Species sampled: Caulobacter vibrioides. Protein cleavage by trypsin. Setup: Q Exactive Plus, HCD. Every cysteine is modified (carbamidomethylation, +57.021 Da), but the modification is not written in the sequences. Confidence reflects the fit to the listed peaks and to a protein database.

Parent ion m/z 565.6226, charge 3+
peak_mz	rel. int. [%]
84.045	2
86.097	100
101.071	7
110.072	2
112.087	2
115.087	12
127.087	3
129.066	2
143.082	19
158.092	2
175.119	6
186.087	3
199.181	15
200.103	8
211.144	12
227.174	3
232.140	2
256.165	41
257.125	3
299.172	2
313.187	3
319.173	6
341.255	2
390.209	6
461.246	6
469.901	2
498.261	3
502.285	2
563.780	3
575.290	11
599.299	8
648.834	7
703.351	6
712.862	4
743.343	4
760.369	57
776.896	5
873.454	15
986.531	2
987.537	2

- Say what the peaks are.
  [(84.05, "imm(Q-NH3)"), (86.10, "imm(L/I)"), (101.07, "imm(Q)"), (110.07, "imm(H)"), (112.09, "imm(R-NH3)"), (115.09, "a2"), (129.07, "internal AG"), (143.08, "b2"), (158.09, "y1-NH3"), (175.12, "y1"), (200.10, "b3"), (257.13, "internal GAQ"), (299.17, "internal AQV"), (502.29, "y4"), (563.78, "y10++"), (599.30, "y11++"), (648.83, "y12++"), (712.86, "y13++"), (776.90, "y15++")]

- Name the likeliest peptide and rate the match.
  AAGAQVAMHAIGDRGNR
Estimated probability: 99%
Looks chimeric with: AALIGQNAASGR (2+, m/z 564.81): y2 232.14, b3 256.17, y3 319.17, y4 390.21, y5 461.25, y6 575.29, y7 703.35, y8 760.37, y9 873.45